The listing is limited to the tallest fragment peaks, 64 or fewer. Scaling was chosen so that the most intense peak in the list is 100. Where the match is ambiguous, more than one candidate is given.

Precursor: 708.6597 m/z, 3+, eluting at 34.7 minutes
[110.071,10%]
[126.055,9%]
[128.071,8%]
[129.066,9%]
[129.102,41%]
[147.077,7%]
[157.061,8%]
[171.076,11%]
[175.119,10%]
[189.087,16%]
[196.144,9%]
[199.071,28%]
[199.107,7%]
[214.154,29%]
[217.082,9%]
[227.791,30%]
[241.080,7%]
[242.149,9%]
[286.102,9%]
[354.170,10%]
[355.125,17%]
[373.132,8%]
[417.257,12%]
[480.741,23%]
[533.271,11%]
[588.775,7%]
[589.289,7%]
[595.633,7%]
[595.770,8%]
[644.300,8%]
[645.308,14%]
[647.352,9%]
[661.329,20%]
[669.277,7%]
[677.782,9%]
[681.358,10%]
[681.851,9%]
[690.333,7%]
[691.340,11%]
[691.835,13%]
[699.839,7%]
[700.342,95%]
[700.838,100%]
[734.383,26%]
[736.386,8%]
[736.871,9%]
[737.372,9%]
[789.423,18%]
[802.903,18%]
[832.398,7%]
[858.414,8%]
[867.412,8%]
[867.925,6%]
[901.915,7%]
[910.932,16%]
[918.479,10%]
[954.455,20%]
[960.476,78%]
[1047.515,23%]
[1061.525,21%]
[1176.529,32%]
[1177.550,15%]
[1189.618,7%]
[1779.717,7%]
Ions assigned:
129.102 → y1-H2O
189.087 → a2
199.071 → b2-H2O
217.082 → b2
286.102 → b3-H2O
373.132 → b4-H2O
417.257 → y3
480.741 → y8(2+)
647.352 → y5
681.358 → y12(2+)
734.383 → y6
736.386 → y13-H2O(2+)
736.871 → y13-NH3(2+)
737.372 → y13-NH3(2+) iso1
802.903 → y14(2+)
858.414 → y15-H2O(2+)
867.412 → y15(2+)
901.915 → y16-H2O(2+)
910.932 → y16(2+)
954.455 → y17(2+)
960.476 → y8
1061.525 → y9
1189.618 → y10
Candidate sequences: {"ESSSEDQTAKTPESTENRK": "99%"}
Modifications: none
Monoisotopic mass: 2122.9614 Da
Precursor mass error: -2.0 ppm
Share of listed intensity explained: 38%
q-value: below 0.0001
Organism: Mus musculus
Precursor neutral mass: 2122.957 Da

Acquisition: Sample origin: Mus musculus. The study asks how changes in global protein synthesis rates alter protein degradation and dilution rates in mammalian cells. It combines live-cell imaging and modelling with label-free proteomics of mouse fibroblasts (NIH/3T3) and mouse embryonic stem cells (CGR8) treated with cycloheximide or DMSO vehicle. Digested with trypsin. The mass spectrometer used was Orbitrap Exploris 480, with HCD as the fragmentation method.